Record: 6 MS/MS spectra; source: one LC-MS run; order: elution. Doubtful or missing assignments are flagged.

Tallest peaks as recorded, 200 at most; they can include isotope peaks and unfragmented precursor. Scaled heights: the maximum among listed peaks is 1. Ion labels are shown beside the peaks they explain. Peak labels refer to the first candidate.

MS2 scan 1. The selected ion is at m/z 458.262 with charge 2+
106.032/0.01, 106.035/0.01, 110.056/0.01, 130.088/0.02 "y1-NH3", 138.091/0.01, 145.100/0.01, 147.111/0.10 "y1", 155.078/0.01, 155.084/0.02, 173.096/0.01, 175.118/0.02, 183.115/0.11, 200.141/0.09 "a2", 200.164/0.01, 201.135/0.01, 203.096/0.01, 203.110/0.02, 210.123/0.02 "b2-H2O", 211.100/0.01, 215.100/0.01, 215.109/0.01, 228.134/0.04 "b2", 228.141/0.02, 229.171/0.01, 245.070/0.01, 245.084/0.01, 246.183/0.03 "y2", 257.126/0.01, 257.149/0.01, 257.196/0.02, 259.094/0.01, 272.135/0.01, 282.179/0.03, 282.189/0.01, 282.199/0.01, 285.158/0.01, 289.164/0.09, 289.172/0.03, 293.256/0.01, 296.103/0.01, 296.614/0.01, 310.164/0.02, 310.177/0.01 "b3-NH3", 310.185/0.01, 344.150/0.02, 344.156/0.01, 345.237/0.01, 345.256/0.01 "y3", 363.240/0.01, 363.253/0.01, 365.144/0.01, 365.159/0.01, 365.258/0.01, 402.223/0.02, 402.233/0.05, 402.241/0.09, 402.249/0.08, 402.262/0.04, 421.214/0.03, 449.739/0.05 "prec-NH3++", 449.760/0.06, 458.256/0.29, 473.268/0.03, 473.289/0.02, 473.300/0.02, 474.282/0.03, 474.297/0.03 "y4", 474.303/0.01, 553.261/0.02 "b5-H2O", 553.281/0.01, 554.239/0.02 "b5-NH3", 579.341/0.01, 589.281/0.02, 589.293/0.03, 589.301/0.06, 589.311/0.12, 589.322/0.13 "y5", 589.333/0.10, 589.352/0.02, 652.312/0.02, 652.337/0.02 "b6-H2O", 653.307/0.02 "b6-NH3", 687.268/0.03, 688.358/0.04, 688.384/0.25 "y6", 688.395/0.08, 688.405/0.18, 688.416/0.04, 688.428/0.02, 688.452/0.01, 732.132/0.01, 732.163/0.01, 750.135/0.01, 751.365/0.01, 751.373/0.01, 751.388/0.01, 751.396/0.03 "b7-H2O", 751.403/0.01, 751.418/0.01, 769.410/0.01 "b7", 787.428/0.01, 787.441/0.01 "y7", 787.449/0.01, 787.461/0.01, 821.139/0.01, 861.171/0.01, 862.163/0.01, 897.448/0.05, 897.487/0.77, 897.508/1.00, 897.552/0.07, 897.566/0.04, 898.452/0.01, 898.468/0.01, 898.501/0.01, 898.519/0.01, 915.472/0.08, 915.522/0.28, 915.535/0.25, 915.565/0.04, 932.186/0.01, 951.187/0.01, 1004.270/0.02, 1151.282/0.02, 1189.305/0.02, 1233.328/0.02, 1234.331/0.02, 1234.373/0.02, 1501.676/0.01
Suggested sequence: QVVDEVVK (prob. 0.95)
Molecular formula: C40H70N10O14
Monoisotopic mass: 914.5073 Da
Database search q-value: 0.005
Order taken from the database: none

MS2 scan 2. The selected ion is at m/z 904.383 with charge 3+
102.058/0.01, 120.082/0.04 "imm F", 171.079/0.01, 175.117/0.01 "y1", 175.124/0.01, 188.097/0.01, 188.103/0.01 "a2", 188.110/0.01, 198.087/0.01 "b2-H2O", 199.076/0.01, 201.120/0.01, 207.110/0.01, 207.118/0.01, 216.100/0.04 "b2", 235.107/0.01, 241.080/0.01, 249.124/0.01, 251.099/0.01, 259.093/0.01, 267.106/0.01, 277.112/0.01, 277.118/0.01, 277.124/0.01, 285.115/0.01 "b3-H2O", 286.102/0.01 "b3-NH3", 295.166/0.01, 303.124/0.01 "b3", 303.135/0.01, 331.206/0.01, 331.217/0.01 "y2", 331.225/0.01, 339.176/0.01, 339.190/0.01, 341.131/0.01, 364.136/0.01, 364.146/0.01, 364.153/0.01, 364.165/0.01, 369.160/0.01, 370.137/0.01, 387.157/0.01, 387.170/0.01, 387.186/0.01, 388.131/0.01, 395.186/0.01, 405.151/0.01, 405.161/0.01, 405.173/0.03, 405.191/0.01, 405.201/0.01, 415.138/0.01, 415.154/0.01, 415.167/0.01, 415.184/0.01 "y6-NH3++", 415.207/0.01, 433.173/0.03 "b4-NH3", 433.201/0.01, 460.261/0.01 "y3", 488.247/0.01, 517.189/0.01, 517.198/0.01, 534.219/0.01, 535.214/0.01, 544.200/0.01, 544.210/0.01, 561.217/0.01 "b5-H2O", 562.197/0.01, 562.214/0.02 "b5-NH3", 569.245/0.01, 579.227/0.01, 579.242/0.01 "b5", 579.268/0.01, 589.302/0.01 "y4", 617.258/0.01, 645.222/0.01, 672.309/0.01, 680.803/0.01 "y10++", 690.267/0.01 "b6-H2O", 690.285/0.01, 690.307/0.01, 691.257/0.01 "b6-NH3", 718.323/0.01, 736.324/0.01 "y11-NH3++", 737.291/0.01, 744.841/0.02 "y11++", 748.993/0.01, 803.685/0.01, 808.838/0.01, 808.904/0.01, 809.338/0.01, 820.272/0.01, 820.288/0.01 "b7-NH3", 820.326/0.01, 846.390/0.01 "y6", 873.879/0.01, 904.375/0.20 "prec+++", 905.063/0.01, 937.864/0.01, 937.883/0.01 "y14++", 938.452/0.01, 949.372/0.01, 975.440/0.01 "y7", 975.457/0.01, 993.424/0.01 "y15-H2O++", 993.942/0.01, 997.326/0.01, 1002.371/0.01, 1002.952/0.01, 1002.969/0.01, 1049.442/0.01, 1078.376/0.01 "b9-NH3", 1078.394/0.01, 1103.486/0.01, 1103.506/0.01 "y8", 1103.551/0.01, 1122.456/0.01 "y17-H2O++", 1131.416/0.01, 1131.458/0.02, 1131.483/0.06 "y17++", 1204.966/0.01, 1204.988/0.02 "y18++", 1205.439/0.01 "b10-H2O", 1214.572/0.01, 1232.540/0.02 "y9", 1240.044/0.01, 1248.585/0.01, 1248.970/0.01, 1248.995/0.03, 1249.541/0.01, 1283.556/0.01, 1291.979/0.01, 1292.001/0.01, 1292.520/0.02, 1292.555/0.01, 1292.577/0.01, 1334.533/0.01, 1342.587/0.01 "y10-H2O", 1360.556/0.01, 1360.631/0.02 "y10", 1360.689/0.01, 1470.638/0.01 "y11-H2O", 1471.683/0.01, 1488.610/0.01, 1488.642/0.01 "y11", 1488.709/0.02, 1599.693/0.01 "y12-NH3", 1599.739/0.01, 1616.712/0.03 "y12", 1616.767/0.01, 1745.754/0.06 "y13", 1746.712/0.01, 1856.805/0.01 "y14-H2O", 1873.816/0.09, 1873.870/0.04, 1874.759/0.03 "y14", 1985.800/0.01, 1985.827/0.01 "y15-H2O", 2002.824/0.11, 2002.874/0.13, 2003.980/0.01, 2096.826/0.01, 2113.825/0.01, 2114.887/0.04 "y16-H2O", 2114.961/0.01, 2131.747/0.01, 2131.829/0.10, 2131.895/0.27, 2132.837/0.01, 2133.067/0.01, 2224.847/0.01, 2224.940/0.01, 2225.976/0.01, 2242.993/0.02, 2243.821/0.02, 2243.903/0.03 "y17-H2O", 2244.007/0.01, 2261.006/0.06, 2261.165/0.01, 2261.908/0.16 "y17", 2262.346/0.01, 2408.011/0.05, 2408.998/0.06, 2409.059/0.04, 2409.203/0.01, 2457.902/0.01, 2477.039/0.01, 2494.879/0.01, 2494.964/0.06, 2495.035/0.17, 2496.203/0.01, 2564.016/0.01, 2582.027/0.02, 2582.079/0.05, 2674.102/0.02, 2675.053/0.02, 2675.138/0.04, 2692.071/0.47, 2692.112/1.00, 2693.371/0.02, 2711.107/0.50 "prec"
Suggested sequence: QSSFEEEEEQQQEQEQEEERR (prob. 0.90)
Molecular formula: C107H163N33O50
Monoisotopic mass: 2710.1227 Da
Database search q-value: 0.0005
Order taken from the database: Q1-S2, Q16-E17

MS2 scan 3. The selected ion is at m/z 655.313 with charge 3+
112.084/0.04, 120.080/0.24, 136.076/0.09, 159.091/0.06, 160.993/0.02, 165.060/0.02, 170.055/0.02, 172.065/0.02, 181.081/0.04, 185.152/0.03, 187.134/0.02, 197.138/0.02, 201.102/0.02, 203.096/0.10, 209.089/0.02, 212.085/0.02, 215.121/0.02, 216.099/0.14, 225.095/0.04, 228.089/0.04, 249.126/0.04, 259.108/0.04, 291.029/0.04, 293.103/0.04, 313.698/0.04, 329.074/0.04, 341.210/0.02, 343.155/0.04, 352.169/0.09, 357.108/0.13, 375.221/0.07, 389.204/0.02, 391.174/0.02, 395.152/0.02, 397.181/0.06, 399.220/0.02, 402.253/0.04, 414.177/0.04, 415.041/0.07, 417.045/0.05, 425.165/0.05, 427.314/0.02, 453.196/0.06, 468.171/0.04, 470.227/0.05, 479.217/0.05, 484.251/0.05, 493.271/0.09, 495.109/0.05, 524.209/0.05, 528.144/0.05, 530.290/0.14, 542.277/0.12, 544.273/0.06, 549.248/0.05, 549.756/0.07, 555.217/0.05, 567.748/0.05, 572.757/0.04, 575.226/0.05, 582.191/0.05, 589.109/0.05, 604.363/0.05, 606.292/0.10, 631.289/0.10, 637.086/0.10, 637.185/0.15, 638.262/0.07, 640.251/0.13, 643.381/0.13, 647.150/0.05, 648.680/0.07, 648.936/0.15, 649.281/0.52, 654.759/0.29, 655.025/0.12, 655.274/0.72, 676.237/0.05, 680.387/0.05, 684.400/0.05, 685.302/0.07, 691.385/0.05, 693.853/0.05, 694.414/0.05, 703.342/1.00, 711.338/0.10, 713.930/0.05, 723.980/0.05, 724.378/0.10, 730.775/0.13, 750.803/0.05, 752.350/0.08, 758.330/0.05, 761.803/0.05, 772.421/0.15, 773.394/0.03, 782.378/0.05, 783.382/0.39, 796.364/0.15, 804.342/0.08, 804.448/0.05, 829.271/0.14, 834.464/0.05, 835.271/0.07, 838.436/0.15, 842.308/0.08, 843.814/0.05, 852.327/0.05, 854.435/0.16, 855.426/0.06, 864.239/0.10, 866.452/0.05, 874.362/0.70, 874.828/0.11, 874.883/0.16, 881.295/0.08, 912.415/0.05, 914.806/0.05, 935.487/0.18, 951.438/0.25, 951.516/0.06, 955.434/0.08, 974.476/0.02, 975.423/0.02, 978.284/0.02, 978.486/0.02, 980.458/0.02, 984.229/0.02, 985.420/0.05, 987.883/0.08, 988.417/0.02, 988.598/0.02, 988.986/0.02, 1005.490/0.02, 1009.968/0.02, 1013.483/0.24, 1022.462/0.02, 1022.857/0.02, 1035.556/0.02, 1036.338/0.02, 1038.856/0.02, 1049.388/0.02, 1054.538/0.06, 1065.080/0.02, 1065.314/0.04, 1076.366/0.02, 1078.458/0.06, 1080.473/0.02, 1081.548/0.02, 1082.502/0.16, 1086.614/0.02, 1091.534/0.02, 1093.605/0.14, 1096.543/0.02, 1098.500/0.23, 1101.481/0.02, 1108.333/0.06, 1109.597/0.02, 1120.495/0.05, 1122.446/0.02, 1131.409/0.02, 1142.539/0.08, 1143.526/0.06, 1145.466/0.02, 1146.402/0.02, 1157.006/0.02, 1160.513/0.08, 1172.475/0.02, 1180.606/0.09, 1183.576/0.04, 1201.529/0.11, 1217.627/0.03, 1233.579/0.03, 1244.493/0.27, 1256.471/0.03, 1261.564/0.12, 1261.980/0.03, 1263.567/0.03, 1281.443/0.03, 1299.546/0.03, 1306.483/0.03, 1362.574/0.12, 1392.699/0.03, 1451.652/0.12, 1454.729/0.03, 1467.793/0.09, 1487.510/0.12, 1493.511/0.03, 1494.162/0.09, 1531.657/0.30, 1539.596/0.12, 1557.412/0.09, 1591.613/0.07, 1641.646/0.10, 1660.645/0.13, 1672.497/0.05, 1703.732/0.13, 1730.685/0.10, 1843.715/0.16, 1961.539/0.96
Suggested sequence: none found

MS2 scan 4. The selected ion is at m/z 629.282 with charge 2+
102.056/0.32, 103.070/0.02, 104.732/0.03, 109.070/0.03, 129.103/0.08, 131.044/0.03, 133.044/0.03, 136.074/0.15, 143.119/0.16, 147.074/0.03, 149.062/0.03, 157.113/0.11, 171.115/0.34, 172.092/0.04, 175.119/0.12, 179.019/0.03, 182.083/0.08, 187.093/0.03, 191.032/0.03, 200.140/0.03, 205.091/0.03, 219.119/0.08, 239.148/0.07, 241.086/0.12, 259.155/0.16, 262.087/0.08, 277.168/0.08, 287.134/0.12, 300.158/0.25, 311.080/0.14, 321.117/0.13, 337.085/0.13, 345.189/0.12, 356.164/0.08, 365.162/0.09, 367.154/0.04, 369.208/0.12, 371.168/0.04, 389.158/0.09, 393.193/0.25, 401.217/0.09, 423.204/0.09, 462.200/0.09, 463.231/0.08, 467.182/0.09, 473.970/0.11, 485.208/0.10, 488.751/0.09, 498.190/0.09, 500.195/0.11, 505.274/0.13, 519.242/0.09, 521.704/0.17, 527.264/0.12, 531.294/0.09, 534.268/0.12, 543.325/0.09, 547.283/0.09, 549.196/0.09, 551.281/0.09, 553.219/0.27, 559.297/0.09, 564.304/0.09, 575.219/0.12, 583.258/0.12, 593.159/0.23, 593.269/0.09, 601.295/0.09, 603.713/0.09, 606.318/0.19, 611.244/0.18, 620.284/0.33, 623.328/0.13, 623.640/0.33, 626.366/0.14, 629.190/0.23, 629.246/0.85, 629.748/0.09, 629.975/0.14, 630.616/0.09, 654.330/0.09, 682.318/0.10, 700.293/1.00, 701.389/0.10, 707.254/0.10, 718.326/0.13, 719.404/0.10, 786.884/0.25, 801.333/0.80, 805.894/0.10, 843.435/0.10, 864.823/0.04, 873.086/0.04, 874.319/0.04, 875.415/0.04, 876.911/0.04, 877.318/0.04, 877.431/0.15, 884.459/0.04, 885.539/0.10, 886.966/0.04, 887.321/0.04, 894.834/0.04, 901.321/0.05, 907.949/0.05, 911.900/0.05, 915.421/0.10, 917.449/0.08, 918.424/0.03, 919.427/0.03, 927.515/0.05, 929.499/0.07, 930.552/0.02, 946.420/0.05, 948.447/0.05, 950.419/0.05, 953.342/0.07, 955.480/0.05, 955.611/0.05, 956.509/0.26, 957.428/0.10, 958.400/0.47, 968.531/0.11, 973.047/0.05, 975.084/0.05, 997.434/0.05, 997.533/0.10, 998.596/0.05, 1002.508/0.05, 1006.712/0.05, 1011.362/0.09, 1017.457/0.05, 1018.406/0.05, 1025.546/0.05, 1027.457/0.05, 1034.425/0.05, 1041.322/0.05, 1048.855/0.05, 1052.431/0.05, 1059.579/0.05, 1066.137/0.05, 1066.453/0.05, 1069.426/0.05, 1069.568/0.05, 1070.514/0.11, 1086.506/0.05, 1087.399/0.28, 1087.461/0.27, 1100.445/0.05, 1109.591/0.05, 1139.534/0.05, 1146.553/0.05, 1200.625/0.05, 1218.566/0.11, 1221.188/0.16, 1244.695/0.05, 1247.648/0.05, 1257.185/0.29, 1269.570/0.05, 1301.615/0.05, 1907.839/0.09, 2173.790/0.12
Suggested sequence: unknown

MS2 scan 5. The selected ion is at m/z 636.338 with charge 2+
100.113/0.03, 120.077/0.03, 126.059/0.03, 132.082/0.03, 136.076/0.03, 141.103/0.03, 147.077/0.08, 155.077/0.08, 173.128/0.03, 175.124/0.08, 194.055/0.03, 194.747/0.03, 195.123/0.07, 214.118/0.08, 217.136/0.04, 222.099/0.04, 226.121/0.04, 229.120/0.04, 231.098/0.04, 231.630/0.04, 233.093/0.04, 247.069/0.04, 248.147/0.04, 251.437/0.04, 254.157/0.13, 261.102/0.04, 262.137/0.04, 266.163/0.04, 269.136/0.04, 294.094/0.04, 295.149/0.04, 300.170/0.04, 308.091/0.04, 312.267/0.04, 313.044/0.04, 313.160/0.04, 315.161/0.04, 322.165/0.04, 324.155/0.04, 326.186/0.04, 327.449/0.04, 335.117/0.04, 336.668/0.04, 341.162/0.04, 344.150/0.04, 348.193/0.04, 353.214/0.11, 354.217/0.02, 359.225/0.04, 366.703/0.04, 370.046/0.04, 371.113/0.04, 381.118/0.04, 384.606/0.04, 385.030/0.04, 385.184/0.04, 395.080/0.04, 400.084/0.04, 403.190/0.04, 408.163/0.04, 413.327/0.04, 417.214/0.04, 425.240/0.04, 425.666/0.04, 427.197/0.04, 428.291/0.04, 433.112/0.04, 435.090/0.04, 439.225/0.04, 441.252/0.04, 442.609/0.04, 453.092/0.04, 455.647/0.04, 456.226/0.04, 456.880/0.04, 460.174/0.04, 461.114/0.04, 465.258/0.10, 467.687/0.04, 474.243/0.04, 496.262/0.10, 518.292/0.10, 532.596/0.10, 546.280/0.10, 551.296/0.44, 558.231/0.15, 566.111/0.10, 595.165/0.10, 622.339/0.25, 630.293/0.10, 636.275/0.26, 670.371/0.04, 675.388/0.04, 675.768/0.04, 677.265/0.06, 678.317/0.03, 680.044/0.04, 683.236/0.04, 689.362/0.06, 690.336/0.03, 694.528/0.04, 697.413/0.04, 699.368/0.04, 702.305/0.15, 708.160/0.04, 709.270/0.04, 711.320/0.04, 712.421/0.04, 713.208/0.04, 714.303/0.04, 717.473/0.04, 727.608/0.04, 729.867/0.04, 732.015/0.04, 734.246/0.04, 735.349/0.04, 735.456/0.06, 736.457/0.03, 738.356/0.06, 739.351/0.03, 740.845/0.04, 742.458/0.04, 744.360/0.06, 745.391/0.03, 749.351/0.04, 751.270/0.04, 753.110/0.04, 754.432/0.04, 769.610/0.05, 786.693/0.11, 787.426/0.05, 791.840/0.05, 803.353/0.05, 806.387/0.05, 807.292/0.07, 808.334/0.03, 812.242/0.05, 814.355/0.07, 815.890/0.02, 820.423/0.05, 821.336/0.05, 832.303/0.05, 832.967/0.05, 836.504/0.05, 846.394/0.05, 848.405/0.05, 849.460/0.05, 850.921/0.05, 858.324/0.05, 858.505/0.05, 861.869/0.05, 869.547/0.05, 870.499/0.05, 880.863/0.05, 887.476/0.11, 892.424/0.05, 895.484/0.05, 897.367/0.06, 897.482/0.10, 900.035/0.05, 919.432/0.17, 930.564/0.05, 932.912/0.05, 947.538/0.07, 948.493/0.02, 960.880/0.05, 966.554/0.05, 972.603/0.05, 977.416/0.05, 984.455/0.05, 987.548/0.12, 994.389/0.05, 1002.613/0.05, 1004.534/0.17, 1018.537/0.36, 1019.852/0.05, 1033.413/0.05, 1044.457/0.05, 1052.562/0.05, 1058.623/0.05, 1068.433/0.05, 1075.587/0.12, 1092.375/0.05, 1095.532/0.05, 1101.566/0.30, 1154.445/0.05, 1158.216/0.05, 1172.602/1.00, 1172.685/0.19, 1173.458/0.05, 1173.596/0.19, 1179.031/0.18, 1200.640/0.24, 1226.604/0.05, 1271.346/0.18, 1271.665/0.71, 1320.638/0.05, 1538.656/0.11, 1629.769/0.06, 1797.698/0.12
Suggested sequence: unidentified

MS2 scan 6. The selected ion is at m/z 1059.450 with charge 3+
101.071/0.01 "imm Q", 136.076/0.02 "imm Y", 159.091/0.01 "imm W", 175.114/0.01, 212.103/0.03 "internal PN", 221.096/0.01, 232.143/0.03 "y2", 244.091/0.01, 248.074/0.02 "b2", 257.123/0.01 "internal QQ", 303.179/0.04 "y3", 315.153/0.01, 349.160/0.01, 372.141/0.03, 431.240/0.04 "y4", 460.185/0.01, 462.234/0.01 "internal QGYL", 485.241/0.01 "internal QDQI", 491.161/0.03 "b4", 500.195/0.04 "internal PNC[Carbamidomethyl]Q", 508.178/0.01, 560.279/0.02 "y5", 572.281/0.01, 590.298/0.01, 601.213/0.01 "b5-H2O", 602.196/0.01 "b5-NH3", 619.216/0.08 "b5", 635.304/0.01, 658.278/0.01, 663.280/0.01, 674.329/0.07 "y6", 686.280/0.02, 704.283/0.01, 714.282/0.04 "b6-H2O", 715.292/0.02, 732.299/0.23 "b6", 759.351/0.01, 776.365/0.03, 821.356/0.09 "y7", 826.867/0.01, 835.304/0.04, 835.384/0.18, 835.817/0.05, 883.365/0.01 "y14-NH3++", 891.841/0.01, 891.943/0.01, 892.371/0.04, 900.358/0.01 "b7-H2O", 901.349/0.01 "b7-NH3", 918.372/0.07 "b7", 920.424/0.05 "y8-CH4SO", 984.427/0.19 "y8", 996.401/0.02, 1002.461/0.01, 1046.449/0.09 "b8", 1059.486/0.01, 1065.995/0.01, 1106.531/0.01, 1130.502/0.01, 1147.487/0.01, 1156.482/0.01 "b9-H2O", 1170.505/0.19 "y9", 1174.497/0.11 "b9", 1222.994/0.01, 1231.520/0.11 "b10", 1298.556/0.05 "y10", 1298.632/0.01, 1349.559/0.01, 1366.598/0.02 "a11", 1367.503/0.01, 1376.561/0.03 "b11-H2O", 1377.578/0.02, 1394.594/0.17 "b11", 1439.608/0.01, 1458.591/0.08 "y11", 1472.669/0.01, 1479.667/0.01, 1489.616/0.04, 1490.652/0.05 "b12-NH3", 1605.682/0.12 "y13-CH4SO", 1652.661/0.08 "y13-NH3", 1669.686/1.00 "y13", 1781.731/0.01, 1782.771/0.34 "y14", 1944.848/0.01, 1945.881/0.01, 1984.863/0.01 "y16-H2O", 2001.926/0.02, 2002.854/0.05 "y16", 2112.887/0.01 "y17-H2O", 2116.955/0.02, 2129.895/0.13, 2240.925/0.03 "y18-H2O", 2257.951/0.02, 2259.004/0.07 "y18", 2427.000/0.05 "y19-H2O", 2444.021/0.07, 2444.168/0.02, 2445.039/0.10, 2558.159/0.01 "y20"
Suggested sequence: SC[Carbamidomethyl]QDQIWQQGYLPNC[Carbamidomethyl]QWYM[Oxidation]NEQAGR (prob. 0.99)
Molecular formula: C135H194N40O44S3
Monoisotopic mass: 3175.3335 Da
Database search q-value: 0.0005
Order taken from the database: S1-C2, Q3-D4, P13-N14, G24-R25

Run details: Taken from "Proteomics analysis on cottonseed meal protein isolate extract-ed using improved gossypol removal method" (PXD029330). The origin of the sample is Gossypium hirsutum. Alkaline protein extraction and acid precipitation, then 0.34 M phosphoric acid in 95% ethanol gossypol removal. Filter-based trypsin digestion. Nano-LC C18, 75 min gradient, TripleTOF 6600 data-dependent acquisition, top 30 precursors. The sample: material: cottonseed meal protein isolate; treatment: gossypol removal (phosphoric acid in ethanol). The digest was prepared with trypsin. Note that the instrument was TripleTOF 6600.